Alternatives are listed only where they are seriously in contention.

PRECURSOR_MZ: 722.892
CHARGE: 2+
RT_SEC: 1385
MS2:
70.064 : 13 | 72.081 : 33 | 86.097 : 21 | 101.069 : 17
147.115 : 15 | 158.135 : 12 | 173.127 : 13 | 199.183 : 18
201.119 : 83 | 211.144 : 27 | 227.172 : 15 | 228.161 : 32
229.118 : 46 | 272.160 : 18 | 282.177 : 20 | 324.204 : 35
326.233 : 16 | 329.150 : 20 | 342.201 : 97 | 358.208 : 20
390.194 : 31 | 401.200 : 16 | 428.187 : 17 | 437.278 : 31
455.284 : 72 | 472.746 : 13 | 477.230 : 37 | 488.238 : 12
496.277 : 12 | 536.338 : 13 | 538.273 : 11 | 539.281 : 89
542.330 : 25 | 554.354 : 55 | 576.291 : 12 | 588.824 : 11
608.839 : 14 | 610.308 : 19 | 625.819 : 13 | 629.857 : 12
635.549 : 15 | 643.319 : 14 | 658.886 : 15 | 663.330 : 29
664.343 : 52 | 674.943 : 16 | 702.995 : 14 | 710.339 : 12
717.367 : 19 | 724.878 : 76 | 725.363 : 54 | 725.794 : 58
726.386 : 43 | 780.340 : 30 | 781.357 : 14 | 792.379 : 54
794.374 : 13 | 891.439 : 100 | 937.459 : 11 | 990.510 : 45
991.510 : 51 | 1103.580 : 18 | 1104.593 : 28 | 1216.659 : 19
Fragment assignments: 147.115 y1 +K, 390.194 y3 +NE, 477.230 y4 +S, 576.291 y5 +V, 663.330 y6 +S, 792.379 y7 +E, 891.439 y8 +V, 990.510 y9 +V, 1103.580 y10 +L, 1216.659 y11 +L, 608.839 y11++, 229.118 b2 +EV, 342.201 b3 +L, 455.284 b4 +L, 554.354 b5 +V, 437.278 b4-H2O, 536.338 b5-H2O, 72.081 imm(V), 86.097 imm(L/I), 991.510 y9 isotope
Ranked matches: {"EVLLVVESVSNEK": 0.99}
Molecular formula: C63H109N15O23
Calculated mass: 1443.7821 Da
Source protein: Transcription termination/antitermination protein NusA (nusA, Q88DV6)
Residues: 4-16
Organism: Pseudomonas putida

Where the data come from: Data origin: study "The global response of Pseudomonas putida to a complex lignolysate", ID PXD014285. organism=Pseudomonas putida KT2440. Pseudomonas putida KT2440 was grown on a lignin-derived liquor from sorghum biomass (BCD liquor) and on a model aromatic compound to compare global protein responses. Proteomics of cell pellets was compared across culture conditions and growth times. Experimental condition: strain: KT2440; material: cell pellet; time: 10 hours. Enzyme used for proteolysis: trypsin. Data acquired on 6550 iFunnel Q-TOF LC/MS.